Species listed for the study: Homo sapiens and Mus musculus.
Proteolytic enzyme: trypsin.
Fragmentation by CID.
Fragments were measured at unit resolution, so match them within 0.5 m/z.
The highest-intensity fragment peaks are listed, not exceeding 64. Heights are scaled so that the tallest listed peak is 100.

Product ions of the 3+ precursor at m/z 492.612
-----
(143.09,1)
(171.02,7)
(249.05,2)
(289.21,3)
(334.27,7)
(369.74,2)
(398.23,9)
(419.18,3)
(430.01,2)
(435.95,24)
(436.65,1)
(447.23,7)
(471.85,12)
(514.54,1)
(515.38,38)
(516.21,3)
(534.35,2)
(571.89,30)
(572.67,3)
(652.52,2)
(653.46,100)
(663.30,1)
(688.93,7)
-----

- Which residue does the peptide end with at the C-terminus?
  Lysine, symbol K.

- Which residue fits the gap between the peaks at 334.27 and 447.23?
  Subtraction gives 112.96, which matches the residue mass of leucine or isoleucine (L/I) (113.08).

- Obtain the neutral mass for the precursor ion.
  1474.814 Da, where the mass equals 3 times (m/z − 1.00728).

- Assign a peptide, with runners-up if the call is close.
  VAYISFGPHAGK(+229.16)
How sure: 99%
Competing matches: none

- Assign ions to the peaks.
  171.02 -> b2; 334.27 -> b3; 398.23 -> y6 2+; 419.18 -> a4; 435.95 -> y10 3+; 447.23 -> b4; 471.85 -> y7 2+; 515.38 -> y8 2+; 534.35 -> b5; 571.89 -> y9 2+; 653.46 -> y10 2+; 688.93 -> y11 2+

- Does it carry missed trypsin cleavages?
  No.

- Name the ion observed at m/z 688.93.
  The peak at m/z 688.93 is y11 2+: the last 11 residues (AYISFGPHAGK), charge 2+.

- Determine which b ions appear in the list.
  b2, b3, b4 and b5.